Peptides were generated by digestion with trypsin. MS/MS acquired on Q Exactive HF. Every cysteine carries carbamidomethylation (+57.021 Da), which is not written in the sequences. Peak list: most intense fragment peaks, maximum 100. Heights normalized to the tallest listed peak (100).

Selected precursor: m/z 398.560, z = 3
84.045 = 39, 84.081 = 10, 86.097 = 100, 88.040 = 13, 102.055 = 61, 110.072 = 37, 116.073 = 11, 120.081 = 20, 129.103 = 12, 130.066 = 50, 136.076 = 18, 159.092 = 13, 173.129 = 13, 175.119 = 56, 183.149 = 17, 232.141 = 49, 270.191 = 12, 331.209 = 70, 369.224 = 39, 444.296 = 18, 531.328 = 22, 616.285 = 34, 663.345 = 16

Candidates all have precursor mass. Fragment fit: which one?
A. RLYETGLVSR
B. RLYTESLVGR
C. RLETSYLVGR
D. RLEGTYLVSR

B - RLYTESLVGR.

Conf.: very high
Peak identities: {"immonium E-H2O": 84.045, "immonium L/I": 86.097, "immonium E": 102.055, "immonium Y": 136.076, "y1": 175.119, "y2": 232.141, "b2": 270.191, "y3": 331.209, "y4": 444.296, "y5": 531.328, "b5": 663.345}